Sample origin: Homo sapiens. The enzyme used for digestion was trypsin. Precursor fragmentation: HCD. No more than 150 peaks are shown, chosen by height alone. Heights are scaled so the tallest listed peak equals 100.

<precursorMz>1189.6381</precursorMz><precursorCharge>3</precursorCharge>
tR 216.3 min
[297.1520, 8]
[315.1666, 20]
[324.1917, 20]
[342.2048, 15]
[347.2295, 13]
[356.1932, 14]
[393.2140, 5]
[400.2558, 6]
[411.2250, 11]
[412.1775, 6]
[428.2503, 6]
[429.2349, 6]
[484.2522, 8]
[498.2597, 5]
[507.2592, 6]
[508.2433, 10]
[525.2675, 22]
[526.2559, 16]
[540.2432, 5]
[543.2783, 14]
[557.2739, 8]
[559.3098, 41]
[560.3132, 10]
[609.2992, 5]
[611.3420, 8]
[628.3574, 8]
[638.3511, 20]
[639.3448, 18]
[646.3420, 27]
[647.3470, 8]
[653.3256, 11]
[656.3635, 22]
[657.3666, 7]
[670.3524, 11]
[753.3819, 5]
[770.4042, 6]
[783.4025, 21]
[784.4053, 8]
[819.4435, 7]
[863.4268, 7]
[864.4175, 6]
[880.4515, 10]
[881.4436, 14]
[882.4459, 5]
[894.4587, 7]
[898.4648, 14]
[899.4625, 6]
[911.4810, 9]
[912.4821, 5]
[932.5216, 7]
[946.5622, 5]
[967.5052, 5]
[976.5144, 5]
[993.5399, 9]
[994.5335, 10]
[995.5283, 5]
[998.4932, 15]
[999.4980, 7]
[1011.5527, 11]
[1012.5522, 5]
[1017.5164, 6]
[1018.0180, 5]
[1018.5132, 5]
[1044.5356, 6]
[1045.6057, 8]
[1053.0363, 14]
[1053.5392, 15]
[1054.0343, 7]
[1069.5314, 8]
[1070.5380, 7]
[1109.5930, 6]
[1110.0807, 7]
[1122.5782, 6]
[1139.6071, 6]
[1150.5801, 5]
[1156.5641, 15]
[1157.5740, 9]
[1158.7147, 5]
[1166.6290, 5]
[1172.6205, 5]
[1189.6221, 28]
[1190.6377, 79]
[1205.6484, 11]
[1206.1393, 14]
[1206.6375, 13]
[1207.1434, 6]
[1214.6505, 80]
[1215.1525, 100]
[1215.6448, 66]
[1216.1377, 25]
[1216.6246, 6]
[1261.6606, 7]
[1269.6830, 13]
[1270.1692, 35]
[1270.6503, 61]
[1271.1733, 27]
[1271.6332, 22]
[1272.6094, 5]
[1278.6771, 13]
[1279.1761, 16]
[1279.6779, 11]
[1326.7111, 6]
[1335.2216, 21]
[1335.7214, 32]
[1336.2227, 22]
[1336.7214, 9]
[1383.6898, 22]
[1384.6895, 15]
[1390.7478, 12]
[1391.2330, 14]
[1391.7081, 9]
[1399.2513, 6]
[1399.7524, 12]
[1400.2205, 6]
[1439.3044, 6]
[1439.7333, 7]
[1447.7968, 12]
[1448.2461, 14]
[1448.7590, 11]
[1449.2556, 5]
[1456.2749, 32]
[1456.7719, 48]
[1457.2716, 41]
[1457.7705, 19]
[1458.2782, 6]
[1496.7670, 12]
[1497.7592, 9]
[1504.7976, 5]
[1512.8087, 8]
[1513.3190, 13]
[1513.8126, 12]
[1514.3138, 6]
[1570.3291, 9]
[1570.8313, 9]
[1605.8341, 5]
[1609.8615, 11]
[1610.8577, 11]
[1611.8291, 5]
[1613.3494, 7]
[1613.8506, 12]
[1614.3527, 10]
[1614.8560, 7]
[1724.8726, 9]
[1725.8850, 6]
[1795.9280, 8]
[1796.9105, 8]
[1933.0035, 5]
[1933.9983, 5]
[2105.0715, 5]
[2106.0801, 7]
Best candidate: EVLSNINQLQPLIATHADLLLNSASQHSPDSLK (confidence 0.99)
Mods: none
Chemical formula: C155H256N44O52
Theoretical neutral mass: 3565.8740 Da
Explained intensity: 68%
Residues whose order the peaks leave open: E1-L3, P11-I13, T15-H16, L21-N22, S25-Q26, P29-D30, S31-K33
Peak annotations: [(347.2295, "y3"), (559.3098, "y5"), (646.3420, "y6"), (783.4025, "y7"), (998.4932, "y9"), (1069.5314, "y10"), (1156.5641, "y11"), (1383.6898, "y13"), (1496.7670, "y14"), (1609.8615, "y15"), (1724.8726, "y16"), (1795.9280, "y17"), (1017.5164, "y19 2+"), (2105.0715, "y20"), (1053.0363, "y20 2+"), (1214.6505, "y23 2+"), (1278.6771, "y24 2+"), (1335.2216, "y25 2+"), (1399.2513, "y26 2+"), (1456.2749, "y27 2+"), (1512.8087, "y28 2+"), (1613.3494, "y30 2+"), (342.2048, "b3"), (429.2349, "b4"), (543.2783, "b5"), (656.3635, "b6"), (770.4042, "b7"), (898.4648, "b8"), (1011.5527, "b9"), (1139.6071, "b10"), (1504.7976, "b28 2+"), (1205.6484, "y23-H2O 2+"), (1269.6830, "y24-H2O 2+"), (1270.1692, "y24-NH3 2+"), (1326.7111, "y25-NH3 2+"), (1390.7478, "y26-NH3 2+"), (324.1917, "b3-H2O"), (411.2250, "b4-H2O"), (525.2675, "b5-H2O"), (526.2559, "b5-NH3"), (638.3511, "b6-H2O"), (753.3819, "b7-NH3"), (880.4515, "b8-H2O"), (881.4436, "b8-NH3"), (993.5399, "b9-H2O"), (1122.5782, "b10-NH3"), (315.1666, "int LSN"), (356.1932, "int INQ"), (428.2503, "int LSNI"), (484.2522, "int NQLQ"), (560.3132, "y5 isotope"), (647.3470, "y6 isotope"), (657.3666, "b6 isotope"), (784.4053, "y7 isotope"), (882.4459, "b8-NH3 isotope"), (899.4625, "b8 isotope"), (999.4980, "y9 isotope"), (1012.5522, "b9 isotope"), (1018.0180, "y19 2+ isotope"), (1018.5132, "y19 2+ 2nd isotope"), (1053.5392, "y20 2+ isotope"), (1054.0343, "y20 2+ 2nd isotope"), (1070.5380, "y10 isotope"), (1157.5740, "y11 isotope"), (1215.1525, "y23 2+ isotope"), (1215.6448, "y23 2+ 2nd isotope"), (1216.1377, "y23 2+ 3rd isotope"), (1279.1761, "y24 2+ isotope"), (1279.6779, "y24 2+ 2nd isotope"), (1335.7214, "y25 2+ isotope"), (1336.2227, "y25 2+ 2nd isotope"), (1336.7214, "y25 2+ 3rd isotope"), (1384.6895, "y13 isotope"), (1399.7524, "y26 2+ isotope"), (1456.7719, "y27 2+ isotope"), (1457.2716, "y27 2+ 2nd isotope"), (1457.7705, "y27 2+ 3rd isotope"), (1497.7592, "y14 isotope"), (1513.3190, "y28 2+ isotope"), (1513.8126, "y28 2+ 2nd isotope"), (1514.3138, "y28 2+ 3rd isotope"), (1610.8577, "y15 isotope"), (1613.8506, "y30 2+ isotope"), (1614.3527, "y30 2+ 2nd isotope"), (1614.8560, "y30 2+ 3rd isotope"), (1725.8850, "y16 isotope"), (2106.0801, "y20 isotope")]